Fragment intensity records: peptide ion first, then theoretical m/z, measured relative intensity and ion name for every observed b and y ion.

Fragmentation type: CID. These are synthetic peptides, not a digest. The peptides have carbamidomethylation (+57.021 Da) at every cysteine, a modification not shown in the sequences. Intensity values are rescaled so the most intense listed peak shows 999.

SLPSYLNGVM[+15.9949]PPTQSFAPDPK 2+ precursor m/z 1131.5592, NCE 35
456.2453/60 = y4
527.2824/50 = y5
661.3555/20 = b6
674.3508/20 = y6
761.3828/70 = y7
775.3985/30 = b7
832.4199/20 = b8
857.9271/20 = y16^2+
889.4414/30 = y8
931.4883/80 = b9
939.4587/20 = y17^2+
982.9747/20 = y18^2+
990.4891/30 = y9
1031.5011/490 = y19^2+
1078.5238/350 = b10
1087.5419/100 = y10
1184.5946/999 = y11
1331.6300/410 = y12
1373.6770/20 = b13
1430.6985/40 = y13
1487.7198/140 = y14
1501.7356/40 = b14
1588.7676/20 = b15
1601.7628/100 = y15
1714.8469/30 = y16
1735.8359/40 = b16
1806.8730/90 = b17

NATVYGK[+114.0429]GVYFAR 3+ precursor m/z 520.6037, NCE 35
175.1190/10 = y1
186.0873/130 = b2
246.1561/40 = y2
278.6476/90 = y4^2+
287.1350/60 = b3
328.1818/30 = y5^2+
356.6925/40 = y6^2+
386.2034/60 = b4
393.2245/210 = y3
424.7167/30 = b7^2+
453.2274/200 = b8^2+
477.7614/40 = y7^2+
502.7616/160 = b9^2+
506.2722/200 = y8^2+
549.2667/60 = b5
556.2878/749 = y4
584.2933/40 = b10^2+
587.8038/430 = y9^2+
606.2882/20 = b6
637.3380/490 = y10^2+
655.3562/60 = y5
687.8619/999 = y11^2+
712.3777/210 = y6
723.3804/110 = y12^2+
848.4261/20 = b7
905.4476/10 = b8
1004.5160/20 = b9
1011.5370/10 = y8

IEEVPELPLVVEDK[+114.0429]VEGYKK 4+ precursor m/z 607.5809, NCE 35
243.1339/20 = b2
372.1765/10 = b3
471.2449/50 = b4
539.9664/999 = y13^3+
568.2977/10 = b5
577.6611/80 = y14^3+
653.0262/240 = y16^3+
654.8433/70 = y10^2+
697.3403/130 = b6
704.3776/100 = y11^2+
723.4036/110 = y6
729.0632/120 = y18^3+
760.9196/70 = y12^2+
809.4460/529 = y13^2+
810.4244/310 = b7
865.9880/20 = y14^2+
979.0356/20 = y16^2+

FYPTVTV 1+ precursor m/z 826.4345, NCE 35
311.1390/20 = b2
318.2024/10 = y3
419.2500/10 = y4
509.2395/50 = b4
516.3028/999 = y5
608.3079/659 = b5
679.3661/10 = y6
709.3555/649 = b6

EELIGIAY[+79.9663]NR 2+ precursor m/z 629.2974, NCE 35
259.0925/40 = b2
289.1619/20 = y2
358.6600/30 = y5^2+
372.1765/140 = b3
387.1707/10 = y6^2+
443.7128/80 = y7^2+
485.2606/150 = b4
500.2548/90 = y8^2+
532.1915/230 = y3
542.2820/100 = b5
564.7761/50 = y9^2+
603.2286/999 = y4
655.3661/190 = b6
716.3127/110 = y5
726.4033/100 = b7
773.3342/869 = y6
886.4183/170 = y7
969.4329/20 = b8
999.5023/40 = y8
1083.4758/10 = b9

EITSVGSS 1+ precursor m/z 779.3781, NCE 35
243.1339/68 = b2
250.1034/23 = y3
344.1816/45 = b3
349.1718/136 = y4
431.2137/91 = b4
436.2038/272 = y5
530.2820/999 = b5
537.2515/522 = y6
587.3035/613 = b6
674.3356/954 = b7

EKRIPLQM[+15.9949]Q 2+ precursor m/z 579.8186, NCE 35
258.1448/75 = b2
294.1118/225 = y2
414.2459/125 = b3
422.1704/50 = y3
433.2664/100 = b7^2+
451.2498/50 = y7^2+
506.7841/924 = b8^2+
515.2973/999 = y8^2+
527.3300/325 = b4
535.2545/50 = y4
624.3828/25 = b5
632.3073/300 = y5
737.4669/100 = b6
745.3913/75 = y6
865.5254/225 = b7
901.4924/175 = y7
1012.5608/450 = b8

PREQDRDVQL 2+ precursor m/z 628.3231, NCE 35
254.1611/70 = b2
260.1605/10 = y2
383.2037/50 = b3
391.6988/40 = b6^2+
437.2249/10 = y7^2+
449.2123/999 = b7^2+
474.2558/30 = y4
498.7465/150 = b8^2+
501.7462/20 = y8^2+
511.2623/60 = b4
562.7758/250 = b9^2+
579.7968/240 = y9^2+
745.3839/20 = y6
782.3904/10 = b6
873.4424/40 = y7
897.4173/50 = b7
1002.4850/90 = y8

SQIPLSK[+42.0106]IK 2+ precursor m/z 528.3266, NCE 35
216.0979/400 = b2
329.1819/320 = b3
364.2393/10 = y6^2+
398.7318/10 = b7^2+
420.7813/50 = y7^2+
430.3024/10 = y3
484.8106/20 = y8^2+
517.3344/10 = y4
630.4185/10 = y5
727.4713/999 = y6
840.5553/210 = y7
909.5404/30 = b8

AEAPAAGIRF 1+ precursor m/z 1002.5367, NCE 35
492.2929/10 = y4
511.2511/10 = b6
563.3300/20 = y5
568.2725/20 = b7
681.3566/30 = b8
731.4199/60 = y7
802.4570/999 = y8
837.4577/100 = b9

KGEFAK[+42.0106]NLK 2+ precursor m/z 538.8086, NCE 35
186.1237/30 = b2
260.1969/40 = y2
315.1663/60 = b3
374.2398/70 = y3
409.2138/30 = b7^2+
462.2347/50 = b4
465.7558/50 = b8^2+
533.2719/50 = b5
544.3453/40 = y4
615.3824/160 = y5
703.3774/100 = b6
762.4509/300 = y6
817.4203/150 = b7
891.4935/170 = y7
930.5043/280 = b8
948.5149/999 = y8

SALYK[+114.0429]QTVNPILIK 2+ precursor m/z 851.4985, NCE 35
260.1969/80 = y2
272.1605/60 = b3
373.2809/240 = y3
435.2238/70 = b4
486.3650/30 = y4
583.4178/669 = y5
608.8196/20 = b10^2+
634.3903/360 = y10^2+
665.3617/40 = b11^2+
677.3617/470 = b5
697.4607/829 = y6
715.9219/869 = y11^2+
721.9037/70 = b12^2+
772.4639/579 = y12^2+
778.4457/60 = b13^2+
796.5291/400 = y7
805.4203/300 = b6
807.9825/10 = y13^2+
897.5768/759 = y8
906.4680/150 = b7
1005.5364/430 = b8
1025.6354/999 = y9
1119.5793/350 = b9
1216.6321/20 = b10
1267.7732/350 = y10
1329.7162/220 = b11
1430.8365/70 = y11
1442.8002/260 = b12
1555.8843/220 = b13

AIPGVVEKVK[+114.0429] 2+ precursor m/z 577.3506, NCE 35
261.1557/20 = y1
438.2711/20 = b5
485.2900/999 = y8^2+
488.3191/10 = y3
537.3395/10 = b6
617.3617/20 = y4
716.4301/50 = y5
893.5455/30 = b9
969.5728/20 = y8

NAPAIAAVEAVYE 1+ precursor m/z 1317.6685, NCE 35
609.3355/30 = b7
610.2719/20 = y5
708.4039/100 = b8
709.3403/40 = y6
837.4465/100 = b9
908.4836/340 = b10
1007.5520/999 = b11
1132.5885/60 = y11
1170.6154/480 = b12